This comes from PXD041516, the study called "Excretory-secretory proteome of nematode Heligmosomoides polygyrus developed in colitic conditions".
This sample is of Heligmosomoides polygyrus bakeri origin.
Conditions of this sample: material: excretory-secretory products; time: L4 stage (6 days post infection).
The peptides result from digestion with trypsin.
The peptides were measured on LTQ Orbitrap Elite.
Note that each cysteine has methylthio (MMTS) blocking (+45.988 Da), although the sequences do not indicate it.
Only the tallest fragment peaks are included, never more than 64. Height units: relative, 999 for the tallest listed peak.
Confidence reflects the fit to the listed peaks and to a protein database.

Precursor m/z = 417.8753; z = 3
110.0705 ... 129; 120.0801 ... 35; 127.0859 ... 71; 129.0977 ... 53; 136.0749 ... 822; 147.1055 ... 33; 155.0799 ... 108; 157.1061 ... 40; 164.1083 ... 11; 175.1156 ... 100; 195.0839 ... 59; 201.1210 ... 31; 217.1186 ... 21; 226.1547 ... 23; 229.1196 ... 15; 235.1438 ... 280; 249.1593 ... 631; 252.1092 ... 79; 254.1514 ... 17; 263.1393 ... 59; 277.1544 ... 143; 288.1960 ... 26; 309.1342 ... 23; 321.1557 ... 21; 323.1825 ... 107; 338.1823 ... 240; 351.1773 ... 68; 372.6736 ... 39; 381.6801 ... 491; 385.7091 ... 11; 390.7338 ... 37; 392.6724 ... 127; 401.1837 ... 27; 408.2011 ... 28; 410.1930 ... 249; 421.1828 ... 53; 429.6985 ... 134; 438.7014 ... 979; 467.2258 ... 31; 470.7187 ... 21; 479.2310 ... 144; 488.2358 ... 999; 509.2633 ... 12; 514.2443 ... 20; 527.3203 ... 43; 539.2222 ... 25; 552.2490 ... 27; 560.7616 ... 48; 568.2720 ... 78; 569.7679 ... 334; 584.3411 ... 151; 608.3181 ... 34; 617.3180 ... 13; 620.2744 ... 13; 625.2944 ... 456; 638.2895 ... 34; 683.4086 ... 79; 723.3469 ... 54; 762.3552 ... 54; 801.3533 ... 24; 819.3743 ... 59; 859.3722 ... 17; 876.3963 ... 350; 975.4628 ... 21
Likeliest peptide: LYVGGHGTEYR
Confidence in the match: confident
Other possibilities: none
Protein: Apyrase-3 (apy-3, G4WZX9)
Location: 162-172
Taxon: Heligmosomoides polygyrus
Labelled peaks: 488.2358 (y(9)^2+), 438.7014 (y(8)^2+), 136.0749 (Y immonium), 249.1593 (a(2)), 381.6801 (y(6)^2+), 625.2944 (y(5)), 876.3963 (y(8)), 569.7679 (y(10)^2+), 235.1438 (int YV-CO), 410.1930 (y(7)^2+), 338.1823 (y(2)), 479.2310 (y(9)-H2O^2+), 277.1544 (b(2)), 429.6985 (y(8)-H2O^2+), 110.0705 (H immonium), 252.1092 (int GGH), 568.2720 (y(4)), 351.1773 (int VGGH), 263.1393 (int YV), 819.3743 (y(7)), 762.3552 (y(6)), 560.7616 (y(10)-H2O^2+), 372.6736 (y(6)-H2O^2+), 467.2258 (y(3)), 401.1837 (y(7)-H2O^2+), 975.4628 (y(9)), 321.1557 (y(2)-NH3), 859.3722 (y(8)-NH3)